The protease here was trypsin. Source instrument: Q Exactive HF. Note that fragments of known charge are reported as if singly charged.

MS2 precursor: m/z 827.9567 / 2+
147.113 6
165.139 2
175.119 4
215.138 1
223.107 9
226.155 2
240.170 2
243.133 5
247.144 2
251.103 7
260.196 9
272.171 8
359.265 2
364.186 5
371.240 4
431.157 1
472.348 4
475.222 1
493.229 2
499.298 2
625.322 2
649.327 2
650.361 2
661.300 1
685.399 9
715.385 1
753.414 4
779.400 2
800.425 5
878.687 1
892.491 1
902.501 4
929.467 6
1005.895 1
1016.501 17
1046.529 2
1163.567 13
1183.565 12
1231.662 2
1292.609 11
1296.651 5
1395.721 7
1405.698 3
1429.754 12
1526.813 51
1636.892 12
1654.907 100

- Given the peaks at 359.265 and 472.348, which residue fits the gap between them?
  The step is 113.083; leucine or isoleucine (L/I) has residue mass 113.084 and matches it.

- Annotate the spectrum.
  147.113 is y1+, 260.196 is y2+, 359.265 is y3+, 472.348 is y4+, 902.501 is y8+, 1231.662 is y11+, 1429.754 is y13+, 715.385 is y13++, 1526.813 is y14+, 226.155 is b2+, 753.414 is b7+, 1183.565 is b11+, 1296.651 is b12+, 1395.721 is b13+, 1654.907 is prec+, 431.157 is int PSMD, 625.322 is int PPTSLE

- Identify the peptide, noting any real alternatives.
  KPPTSLEPSMDIVLK
Estimated confidence: near certain, 99%